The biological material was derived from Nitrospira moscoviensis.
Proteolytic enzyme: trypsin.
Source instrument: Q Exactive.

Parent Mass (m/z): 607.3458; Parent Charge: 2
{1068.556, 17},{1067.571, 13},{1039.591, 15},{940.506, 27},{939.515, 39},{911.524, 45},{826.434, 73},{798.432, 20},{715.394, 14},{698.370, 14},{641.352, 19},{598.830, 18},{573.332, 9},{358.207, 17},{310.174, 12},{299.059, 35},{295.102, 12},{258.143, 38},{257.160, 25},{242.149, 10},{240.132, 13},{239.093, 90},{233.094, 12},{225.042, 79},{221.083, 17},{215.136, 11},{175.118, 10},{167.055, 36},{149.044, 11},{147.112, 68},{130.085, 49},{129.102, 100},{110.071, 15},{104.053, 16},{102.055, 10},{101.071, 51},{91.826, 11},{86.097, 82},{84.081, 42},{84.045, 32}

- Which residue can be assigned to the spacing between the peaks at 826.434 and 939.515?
  Subtraction gives 113.081, which matches the residue mass of leucine or isoleucine (L/I) (113.084).

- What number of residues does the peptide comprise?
  A total of 10 residues.

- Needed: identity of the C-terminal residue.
  Lysine [K].

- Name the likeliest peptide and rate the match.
  LERLEGQLQK
Certainty: 0.99
Competing matches: none

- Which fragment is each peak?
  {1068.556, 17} [none],{1067.571, 13} [b9],{1039.591, 15} [none],{940.506, 27} [none],{939.515, 39} [b8],{911.524, 45} [a8],{826.434, 73} [b7],{798.432, 20} [y7-17],{715.394, 14} [none],{698.370, 14} [b6],{641.352, 19} [b5],{598.830, 18} [precursor-17(2+)],{573.332, 9} [y5],{358.207, 17} [none],{310.174, 12} [none],{299.059, 35} [none],{295.102, 12} [none],{258.143, 38} [y2-17],{257.160, 25} [y2-18],{242.149, 10} [none],{240.132, 13} [none],{239.093, 90} [none],{233.094, 12} [none],{225.042, 79} [none],{221.083, 17} [none],{215.136, 11} [a2],{175.118, 10} [none],{167.055, 36} [none],{149.044, 11} [none],{147.112, 68} [y1],{130.085, 49} [y1-17],{129.102, 100} [y1-18],{110.071, 15} [none],{104.053, 16} [none],{102.055, 10} [immonium E],{101.071, 51} [immonium Q],{91.826, 11} [none],{86.097, 82} [immonium L/I],{84.081, 42} [immonium K-17],{84.045, 32} [immonium E-18]

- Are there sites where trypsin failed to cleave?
  1, located after R3.